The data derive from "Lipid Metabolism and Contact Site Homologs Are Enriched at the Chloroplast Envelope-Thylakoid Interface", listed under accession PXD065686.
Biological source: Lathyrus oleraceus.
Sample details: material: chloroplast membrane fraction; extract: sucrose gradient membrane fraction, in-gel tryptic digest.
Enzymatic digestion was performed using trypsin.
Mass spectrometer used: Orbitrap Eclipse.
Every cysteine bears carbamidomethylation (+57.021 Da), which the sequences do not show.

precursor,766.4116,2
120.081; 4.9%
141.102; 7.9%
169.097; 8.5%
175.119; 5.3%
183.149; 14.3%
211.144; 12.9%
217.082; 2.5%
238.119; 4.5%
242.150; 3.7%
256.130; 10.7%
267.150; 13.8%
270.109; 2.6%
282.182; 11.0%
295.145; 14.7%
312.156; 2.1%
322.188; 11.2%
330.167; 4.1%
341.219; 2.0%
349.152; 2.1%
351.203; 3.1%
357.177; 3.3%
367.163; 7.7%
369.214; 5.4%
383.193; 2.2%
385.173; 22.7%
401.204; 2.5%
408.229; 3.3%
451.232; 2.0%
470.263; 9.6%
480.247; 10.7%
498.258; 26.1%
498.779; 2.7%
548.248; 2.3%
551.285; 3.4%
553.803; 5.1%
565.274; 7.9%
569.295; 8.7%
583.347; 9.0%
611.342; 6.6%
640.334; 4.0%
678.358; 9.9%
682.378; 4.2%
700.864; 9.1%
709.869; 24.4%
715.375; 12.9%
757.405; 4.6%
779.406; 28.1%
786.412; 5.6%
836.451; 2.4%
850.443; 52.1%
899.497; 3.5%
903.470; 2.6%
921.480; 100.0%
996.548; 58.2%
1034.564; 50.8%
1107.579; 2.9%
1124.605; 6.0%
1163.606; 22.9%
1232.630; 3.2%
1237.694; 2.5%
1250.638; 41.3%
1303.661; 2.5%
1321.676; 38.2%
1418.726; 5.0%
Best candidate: LPASEIAATINEFR, probability 99%
Elemental formula: C68H110N18O22
Explained intensity: 80%
Cleavages seen: 13 of 13
Protein's organism: Pisum sativum
Neutral mass: 1530.809 Da
Order not fixed by the main ion series: none
Annotated peaks: {"175.119": "y1", "322.188": "y2", "451.232": "y3", "565.274": "y4", "678.358": "y5", "779.406": "y6", "850.443": "y7", "921.480": "y8", "1034.564": "y9", "1163.606": "y10", "1250.638": "y11", "1321.676": "y12", "1418.726": "y13", "709.869": "y13++", "211.144": "b2", "282.182": "b3", "369.214": "b4", "498.258": "b5", "611.342": "b6", "682.378": "b7", "548.248": "y4-NH3", "903.470": "y8-H2O", "1232.630": "y11-H2O", "1303.661": "y12-H2O", "700.864": "y13-H2O++", "351.203": "b4-H2O", "480.247": "b5-H2O", "836.451": "b9-H2O", "183.149": "a2", "341.219": "a4", "470.263": "a5", "583.347": "a6", "757.405": "parent-H2O++", "141.102": "internal-PA-CO", "169.097": "internal-PA", "217.082": "internal-SE", "238.119": "internal-PAS-H2O", "256.130": "internal-PAS", "312.156": "internal-SEI-H2O", "330.167": "internal-SEI", "357.177": "internal-INE", "385.173": "internal-PASE", "401.204": "internal-ASEI", "569.295": "internal-PASEIA", "120.081": "imm F"}
Probably co-isolated: FFIQPLAPTEAAAR (2+), giving b2 295.145, b3 408.229, y7 715.375, y8 786.412, y9 899.497, y10 996.548, y11 1124.605, y12 1237.694